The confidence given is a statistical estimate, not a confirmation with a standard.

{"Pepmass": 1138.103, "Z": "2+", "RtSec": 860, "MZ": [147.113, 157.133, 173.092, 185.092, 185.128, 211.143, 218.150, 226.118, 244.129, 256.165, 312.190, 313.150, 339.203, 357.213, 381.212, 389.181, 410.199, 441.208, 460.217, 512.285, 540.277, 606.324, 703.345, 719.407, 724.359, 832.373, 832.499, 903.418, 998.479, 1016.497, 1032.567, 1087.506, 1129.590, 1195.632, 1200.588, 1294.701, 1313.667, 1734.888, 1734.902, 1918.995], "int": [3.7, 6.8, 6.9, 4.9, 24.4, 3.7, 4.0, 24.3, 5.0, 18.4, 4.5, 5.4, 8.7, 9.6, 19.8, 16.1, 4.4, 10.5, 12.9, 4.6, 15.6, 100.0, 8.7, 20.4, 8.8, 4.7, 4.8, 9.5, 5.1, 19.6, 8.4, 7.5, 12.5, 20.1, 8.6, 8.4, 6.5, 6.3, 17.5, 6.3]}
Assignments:
147.11  y1
157.13  a2
173.09  int. AT
185.09  int. PS
185.13  b2
211.14  int. LP
218.15  y2
226.12  int. PQ
244.13  int. AAT
256.17  b3
313.15  int. SPGA
339.20  b4-H2O
357.21  b4
381.21  y3
389.18  int. PQY
441.21  int. PGASQ
460.22  int. PQYA
540.28  int. PGASQV
606.32  y5
719.41  y6
832.50  y7
1032.57  y9
1129.59  p-NH3++
1195.63  y10
1294.70  y11
1734.90  y16
1919.00  y18
Sequences that fit:
  LAATPSPGASQVYEALLPQYAK	99%
Molecular formula: C104H163N25O32 | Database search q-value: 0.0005 | Measured neutral mass: 2274.191 Da | Order not fixed by the main ion series: L1-A2, P5-S6, P7-Q11, E14-A15, P18-Q19

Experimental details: The peptides come from proteins digested with trypsin. Acquisition instrument: Orbitrap Fusion Lumos.